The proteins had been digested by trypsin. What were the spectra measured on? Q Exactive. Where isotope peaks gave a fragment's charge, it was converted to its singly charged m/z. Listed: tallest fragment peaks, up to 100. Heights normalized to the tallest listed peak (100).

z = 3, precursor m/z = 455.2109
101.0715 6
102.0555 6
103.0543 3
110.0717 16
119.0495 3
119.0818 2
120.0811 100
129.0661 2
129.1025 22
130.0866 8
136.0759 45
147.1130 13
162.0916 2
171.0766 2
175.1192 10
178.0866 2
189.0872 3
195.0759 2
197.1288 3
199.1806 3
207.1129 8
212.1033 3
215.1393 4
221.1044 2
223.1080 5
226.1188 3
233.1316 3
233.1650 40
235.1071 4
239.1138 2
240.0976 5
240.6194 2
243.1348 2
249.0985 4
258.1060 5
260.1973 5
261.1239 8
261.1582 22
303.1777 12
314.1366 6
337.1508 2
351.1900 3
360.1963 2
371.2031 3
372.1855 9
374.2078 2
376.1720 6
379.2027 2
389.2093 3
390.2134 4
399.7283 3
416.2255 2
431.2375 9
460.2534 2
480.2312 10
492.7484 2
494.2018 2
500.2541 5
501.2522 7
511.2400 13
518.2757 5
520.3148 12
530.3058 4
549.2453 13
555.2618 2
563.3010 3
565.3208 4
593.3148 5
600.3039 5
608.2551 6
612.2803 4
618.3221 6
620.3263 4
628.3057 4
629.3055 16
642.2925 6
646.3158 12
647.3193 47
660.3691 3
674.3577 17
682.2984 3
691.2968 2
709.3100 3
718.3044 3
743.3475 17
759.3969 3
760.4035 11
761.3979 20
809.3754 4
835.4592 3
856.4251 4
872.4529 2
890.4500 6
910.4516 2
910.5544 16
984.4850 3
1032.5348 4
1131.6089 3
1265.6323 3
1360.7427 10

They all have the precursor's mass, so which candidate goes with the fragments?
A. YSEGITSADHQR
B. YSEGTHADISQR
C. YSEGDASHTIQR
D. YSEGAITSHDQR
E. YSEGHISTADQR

Chosen: D (YSEGAITSHDQR).

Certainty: 0.99
Assigned peaks:
mz,ion
136.0759,Imm-Y
743.3475,y6
110.0717,Imm-H
303.1777,y2
175.1192,y1
642.2925,y5
102.0555,Imm-E
101.0715,Imm-Q
223.1080,a2
856.4251,y7
809.3754,b8
984.4850,y9
555.2618,y4
492.7484,y9^2
910.4516,y8-NH3